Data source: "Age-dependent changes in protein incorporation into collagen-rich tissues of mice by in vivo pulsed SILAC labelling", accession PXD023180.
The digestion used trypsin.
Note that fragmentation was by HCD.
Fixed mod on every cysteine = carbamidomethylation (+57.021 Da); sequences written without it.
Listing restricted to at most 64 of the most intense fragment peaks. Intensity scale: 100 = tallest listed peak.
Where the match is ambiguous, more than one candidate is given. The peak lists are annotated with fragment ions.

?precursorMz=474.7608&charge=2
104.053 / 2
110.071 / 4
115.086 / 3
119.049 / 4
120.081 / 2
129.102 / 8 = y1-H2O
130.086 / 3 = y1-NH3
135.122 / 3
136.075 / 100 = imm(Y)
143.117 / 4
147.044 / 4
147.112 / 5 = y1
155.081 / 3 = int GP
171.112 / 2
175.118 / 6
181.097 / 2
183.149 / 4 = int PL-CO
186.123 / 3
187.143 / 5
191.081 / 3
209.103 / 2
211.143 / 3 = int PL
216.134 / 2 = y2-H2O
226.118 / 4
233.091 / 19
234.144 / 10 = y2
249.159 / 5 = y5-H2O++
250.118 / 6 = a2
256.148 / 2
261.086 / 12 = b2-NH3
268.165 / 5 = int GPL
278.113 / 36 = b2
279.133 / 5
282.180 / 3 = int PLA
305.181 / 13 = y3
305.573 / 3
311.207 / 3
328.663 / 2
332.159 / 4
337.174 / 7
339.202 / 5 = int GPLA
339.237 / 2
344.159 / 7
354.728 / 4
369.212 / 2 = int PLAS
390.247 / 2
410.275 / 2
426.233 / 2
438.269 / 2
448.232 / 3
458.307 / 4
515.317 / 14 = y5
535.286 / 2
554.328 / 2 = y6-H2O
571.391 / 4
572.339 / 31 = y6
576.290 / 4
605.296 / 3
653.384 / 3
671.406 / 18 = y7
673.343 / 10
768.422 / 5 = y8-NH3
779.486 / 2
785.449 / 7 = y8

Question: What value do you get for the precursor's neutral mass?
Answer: The neutral mass is 947.507 Da, from (m/z − 1.00728) × 2.

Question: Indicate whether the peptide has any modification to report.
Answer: The answer is no.

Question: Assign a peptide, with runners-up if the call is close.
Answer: YNVGPLASK (99%)